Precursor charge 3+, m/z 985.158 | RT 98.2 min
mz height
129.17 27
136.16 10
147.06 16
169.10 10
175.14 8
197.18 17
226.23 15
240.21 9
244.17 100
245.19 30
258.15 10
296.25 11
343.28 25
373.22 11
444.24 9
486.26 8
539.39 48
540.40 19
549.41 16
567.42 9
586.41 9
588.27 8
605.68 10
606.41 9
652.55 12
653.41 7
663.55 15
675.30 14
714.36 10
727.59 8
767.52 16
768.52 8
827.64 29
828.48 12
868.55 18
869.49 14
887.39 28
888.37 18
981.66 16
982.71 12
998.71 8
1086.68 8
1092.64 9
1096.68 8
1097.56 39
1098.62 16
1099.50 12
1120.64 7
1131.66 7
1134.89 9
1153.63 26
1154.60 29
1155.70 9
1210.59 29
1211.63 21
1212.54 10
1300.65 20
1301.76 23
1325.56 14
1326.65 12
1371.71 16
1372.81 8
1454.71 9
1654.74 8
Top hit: N[Ammonia-loss]GAAGPHSPDPLLDEQAFGDLTDLPVVPK
P(correct): 65%
What each peak is: 129.17 y1-H2O; 147.06 y1; 244.17 y2; 343.28 y3; 444.24 b10++; 539.39 y5; 540.40 y5 13C; 549.41 b12++; 588.27 b7; 652.55 y6; 663.55 b14++; 675.30 b8; 767.52 y7; 768.52 y7 13C; 827.64 b17++; 868.55 y8; 887.39 b10; 888.37 b10 13C; 981.66 y9; 982.71 y9 13C; 1096.68 y10; 1097.56 b12; 1098.62 b12 13C; 1153.63 y11; 1210.59 b13; 1211.63 b13 13C; 1300.65 y12 or y24++; 1325.56 b14; 1326.65 b14 13C; 1371.71 y13; 1372.81 y13 13C; 1454.71 b15

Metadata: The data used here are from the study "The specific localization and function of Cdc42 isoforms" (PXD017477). Organism(s): Homo sapiens. Proteins were subjected to digestion with trypsin. Spectra were recorded on Orbitrap Fusion using HCD fragmentation. Fragments were measured at unit resolution, so match them within 0.5 m/z.